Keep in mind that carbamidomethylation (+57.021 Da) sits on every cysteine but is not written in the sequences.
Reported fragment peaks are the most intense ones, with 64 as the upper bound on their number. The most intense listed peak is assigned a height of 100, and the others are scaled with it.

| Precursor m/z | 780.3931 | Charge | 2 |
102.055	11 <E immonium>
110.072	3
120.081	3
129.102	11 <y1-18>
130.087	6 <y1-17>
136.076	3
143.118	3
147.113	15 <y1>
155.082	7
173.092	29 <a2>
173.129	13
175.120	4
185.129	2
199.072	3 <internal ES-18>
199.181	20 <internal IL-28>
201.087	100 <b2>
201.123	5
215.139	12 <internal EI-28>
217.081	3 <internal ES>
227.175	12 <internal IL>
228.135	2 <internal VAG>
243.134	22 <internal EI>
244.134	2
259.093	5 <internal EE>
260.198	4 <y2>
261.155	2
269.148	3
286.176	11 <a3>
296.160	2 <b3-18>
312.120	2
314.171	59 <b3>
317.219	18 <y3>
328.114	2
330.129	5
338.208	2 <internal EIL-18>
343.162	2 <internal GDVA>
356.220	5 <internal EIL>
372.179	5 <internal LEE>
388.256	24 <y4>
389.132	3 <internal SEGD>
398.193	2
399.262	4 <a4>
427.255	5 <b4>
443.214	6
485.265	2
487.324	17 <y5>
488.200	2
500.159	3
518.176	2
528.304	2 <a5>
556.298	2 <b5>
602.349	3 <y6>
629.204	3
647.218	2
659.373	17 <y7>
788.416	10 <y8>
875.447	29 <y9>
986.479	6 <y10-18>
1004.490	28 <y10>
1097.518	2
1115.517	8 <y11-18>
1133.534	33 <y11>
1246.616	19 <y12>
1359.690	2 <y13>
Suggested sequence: AEILEESEGDVAGLK
Confidence: very high, 99%
Not ruled out: -
Mods: none
Formula: C66H110N16O27
Theoretical neutral mass: 1558.7726 Da
Error: -0.6 ppm
Bond coverage: 13 of 14
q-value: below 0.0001
Protein match: Peptide chain release factor 2 (prfB, Q7WK44)

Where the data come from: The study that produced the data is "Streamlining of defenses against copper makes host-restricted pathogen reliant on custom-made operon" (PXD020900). Sample: Bordetella bronchiseptica. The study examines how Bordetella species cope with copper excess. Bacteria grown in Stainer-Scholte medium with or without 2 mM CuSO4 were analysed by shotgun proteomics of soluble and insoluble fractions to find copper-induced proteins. Sample details: material: cells; medium: Stainer-Scholte medium. Proteins were proteolysed with trypsin. For these measurements the instrument was Q Exactive.